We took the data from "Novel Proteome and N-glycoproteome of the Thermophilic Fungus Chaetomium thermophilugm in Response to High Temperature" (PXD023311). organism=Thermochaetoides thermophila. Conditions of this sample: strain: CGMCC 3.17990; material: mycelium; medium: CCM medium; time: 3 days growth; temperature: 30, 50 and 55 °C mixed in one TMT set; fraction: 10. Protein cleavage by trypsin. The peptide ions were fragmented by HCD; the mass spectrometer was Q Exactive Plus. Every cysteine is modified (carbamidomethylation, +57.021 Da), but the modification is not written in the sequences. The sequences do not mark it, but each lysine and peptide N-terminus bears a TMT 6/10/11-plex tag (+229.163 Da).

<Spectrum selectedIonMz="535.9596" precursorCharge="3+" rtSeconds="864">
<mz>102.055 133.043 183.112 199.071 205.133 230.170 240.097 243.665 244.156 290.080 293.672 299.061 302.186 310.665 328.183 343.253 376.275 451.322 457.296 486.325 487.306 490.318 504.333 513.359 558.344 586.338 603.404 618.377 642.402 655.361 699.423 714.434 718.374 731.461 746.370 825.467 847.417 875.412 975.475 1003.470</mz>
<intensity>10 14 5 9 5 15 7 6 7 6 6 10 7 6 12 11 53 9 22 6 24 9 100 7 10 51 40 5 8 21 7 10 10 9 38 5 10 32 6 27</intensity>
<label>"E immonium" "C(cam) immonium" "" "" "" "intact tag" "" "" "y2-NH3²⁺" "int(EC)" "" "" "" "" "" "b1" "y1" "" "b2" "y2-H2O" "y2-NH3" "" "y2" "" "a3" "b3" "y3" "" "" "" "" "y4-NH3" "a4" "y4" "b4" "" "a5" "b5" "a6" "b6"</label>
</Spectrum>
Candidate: LNECEQVQK
Probability correct: 99%
Other candidates: none in contention
Formula: C62[13C]8H118N16[15N]2O22S; Monoisotopic mass: 1604.8598 Da; Precursor error: -1.8 ppm; Bonds covered: 8 of 8; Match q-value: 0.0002; Source protein: GMP synthase [glutamine-hydrolyzing] (CTHT_0036600, G0S7K1); Residues: 265-273; Measured neutral mass: 1604.857 Da; Residues whose order the peaks leave open: none